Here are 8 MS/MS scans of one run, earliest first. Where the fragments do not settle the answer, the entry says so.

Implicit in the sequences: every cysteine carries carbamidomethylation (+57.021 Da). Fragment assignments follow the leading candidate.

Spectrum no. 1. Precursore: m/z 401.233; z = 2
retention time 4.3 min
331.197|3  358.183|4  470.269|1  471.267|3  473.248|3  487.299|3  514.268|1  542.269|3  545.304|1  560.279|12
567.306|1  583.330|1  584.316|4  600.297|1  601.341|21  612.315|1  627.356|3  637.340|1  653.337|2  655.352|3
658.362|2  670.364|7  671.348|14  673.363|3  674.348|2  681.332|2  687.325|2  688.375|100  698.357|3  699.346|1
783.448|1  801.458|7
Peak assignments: 331.197 -> y(3) +PSK | 487.299 -> y(4) +R | 601.341 -> y(5) +N | 688.375 -> y(6) +S | 471.267 -> b(4) | 655.352 -> b(6) +PS | 470.269 -> y(4)-NH3 | 583.330 -> y(5)-H2O | 584.316 -> y(5)-NH3 | 670.364 -> y(6)-H2O | 671.348 -> y(6)-NH3 | 637.340 -> b(6)-H2O | 627.356 -> a(6) | 801.458 -> prec | 358.183 -> internal SNR
Call: LSNRPSK
Reliability: firm, 99%
Close rivals: nothing close
Neutral mass: 800.451 Da

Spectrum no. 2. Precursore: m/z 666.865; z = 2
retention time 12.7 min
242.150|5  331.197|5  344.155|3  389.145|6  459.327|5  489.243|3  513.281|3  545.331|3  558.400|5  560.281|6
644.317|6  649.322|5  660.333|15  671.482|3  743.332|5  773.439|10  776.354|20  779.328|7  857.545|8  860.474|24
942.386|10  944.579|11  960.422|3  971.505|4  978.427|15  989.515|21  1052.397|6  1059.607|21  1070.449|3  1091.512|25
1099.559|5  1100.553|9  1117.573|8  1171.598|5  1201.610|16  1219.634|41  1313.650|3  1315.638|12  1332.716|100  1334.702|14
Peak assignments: 459.327 -> y(4) | 558.400 -> y(5) +V | 671.482 -> y(6) +L | 857.545 -> y(8) +GE | 944.579 -> y(9) +S | 1059.607 -> y(10) +D | 1219.634 -> y(11) +C | 389.145 -> b(3) +LCD | 1201.610 -> y(11)-H2O | 1332.716 -> prec
Call: LCDSGELVAIKK
Reliability: firm, 99%
Close rivals: nothing close
Neutral mass: 1331.715 Da
Probably mixed in: GSAQESLDTISPK, 2+, precursor 666.84. Ions: 331.197 -> y(3) | 344.155 -> b(4) | 545.331 -> y(5) | 773.439 -> y(7) | 860.474 -> y(8) | 989.515 -> y(9) | 1117.573 -> y(10)

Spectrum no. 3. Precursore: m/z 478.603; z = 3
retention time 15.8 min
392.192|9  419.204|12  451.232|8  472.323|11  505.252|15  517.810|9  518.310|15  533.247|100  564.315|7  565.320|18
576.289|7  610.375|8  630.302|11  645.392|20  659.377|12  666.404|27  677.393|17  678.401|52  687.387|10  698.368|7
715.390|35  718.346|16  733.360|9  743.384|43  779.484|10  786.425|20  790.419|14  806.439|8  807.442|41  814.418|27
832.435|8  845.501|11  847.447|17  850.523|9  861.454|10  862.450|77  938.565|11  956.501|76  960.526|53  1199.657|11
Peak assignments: 472.323 -> y(4) | 666.404 -> y(6) +GH | 779.484 -> y(7) +L | 850.523 -> y(8) +A | 517.810 -> y(10) 2+ +PS
Call: VHYPSALGHLAIR
Reliability: good, 90%
Close rivals: nothing close
Neutral mass: 1432.787 Da

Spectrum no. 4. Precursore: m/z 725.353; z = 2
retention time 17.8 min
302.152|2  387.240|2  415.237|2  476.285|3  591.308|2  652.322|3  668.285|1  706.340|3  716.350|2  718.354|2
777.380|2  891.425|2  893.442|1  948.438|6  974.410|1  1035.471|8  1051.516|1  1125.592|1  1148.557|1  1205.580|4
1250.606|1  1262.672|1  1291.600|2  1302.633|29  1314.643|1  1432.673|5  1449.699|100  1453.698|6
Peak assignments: 476.285 -> y(4) | 591.308 -> y(5) +D | 706.340 -> y(6) +D | 777.380 -> y(7) +A | 891.425 -> y(8) +N | 948.438 -> y(9) +G | 1035.471 -> y(10) +S | 1148.557 -> y(11) +L | 1205.580 -> y(12) +G | 1302.633 -> y(13) +P | 302.152 -> b(3) +FPG | 415.237 -> b(4) +L | 974.410 -> b(10) | 387.240 -> a(4) | 716.350 -> prec-H2O 2+ | 1449.699 -> prec
Call: FPGLSGNADDTLSR
Reliability: firm, 99%
Close rivals: nothing close
Neutral mass: 1448.691 Da

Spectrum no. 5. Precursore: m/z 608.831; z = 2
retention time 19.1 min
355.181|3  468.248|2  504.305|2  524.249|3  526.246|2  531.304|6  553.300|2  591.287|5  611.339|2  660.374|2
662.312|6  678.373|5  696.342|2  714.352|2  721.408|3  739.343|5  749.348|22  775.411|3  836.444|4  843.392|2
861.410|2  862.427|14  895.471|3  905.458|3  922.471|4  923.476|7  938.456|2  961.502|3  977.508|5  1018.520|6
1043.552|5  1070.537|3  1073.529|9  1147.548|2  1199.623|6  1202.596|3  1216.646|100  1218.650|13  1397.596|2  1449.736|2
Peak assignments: 468.248 -> y(4) | 531.304 -> b(4) | 678.373 -> b(5) +F | 836.444 -> b(7) +AS | 923.476 -> b(8) +S | 1070.537 -> b(9) +F | 905.458 -> b(8)-H2O | 1216.646 -> prec
Call: RNFLFASSFK
Reliability: good, 90%
Close rivals: nothing close
Neutral mass: 1215.647 Da

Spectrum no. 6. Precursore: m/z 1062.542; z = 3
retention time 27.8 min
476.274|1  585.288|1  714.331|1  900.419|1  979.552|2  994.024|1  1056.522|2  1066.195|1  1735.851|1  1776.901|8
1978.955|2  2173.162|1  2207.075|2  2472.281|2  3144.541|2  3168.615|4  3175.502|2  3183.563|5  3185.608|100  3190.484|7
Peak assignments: 476.274 -> y(4) | 979.552 -> y(8) | 1776.901 -> y(16) | 994.024 -> y(18) 2+ +PL | 2472.281 -> y(22) | 585.288 -> b(6) | 714.331 -> b(7) +E | 900.419 -> b(8) +W | 1735.851 -> b(17) | 1978.955 -> b(19) +NE | 2207.075 -> b(21) +EV | 3185.608 -> prec
Call: AGDEVLEWNGKPLPGATNEEVYNIILESK
Reliability: good, 90%
Close rivals: nothing close
Neutral mass: 3184.604 Da

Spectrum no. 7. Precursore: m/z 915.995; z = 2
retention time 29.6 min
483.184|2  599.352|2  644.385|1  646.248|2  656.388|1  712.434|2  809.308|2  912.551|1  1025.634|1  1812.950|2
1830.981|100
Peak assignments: 644.385 -> y(5) | 1830.981 -> prec
Call: LVILMEPFEDALRER
Reliability: tentative, 60%
Close rivals: nothing close
Neutral mass: 1829.975 Da

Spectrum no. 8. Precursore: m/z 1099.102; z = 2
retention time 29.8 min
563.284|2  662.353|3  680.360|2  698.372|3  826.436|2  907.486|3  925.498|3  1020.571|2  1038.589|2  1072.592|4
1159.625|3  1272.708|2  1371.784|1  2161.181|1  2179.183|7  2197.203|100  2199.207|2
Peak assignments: 1072.592 -> y(10) | 1159.625 -> y(11) +S | 1272.708 -> y(12) +L | 1371.784 -> y(13) +V | 698.372 -> b(7) | 826.436 -> b(8) +Q | 925.498 -> b(9) +V | 1038.589 -> b(10) +L | 680.360 -> b(7)-H2O | 907.486 -> b(9)-H2O | 1020.571 -> b(10)-H2O | 2197.203 -> prec
Call: EPGITTVQVLSPLSDSILAEK
Reliability: good, 90%
Close rivals: nothing close
Neutral mass: 2196.189 Da

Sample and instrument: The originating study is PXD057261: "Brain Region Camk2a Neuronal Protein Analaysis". Biological source: Mus musculus. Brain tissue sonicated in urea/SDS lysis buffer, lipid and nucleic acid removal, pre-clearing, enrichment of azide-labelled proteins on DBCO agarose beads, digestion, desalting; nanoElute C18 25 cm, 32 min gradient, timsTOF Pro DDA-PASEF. Sample conditions: extract: BONCAT-labelled protein enrichment (DBCO beads). The enzyme used for digestion was trypsin. The peptides were measured on timsTOF Pro.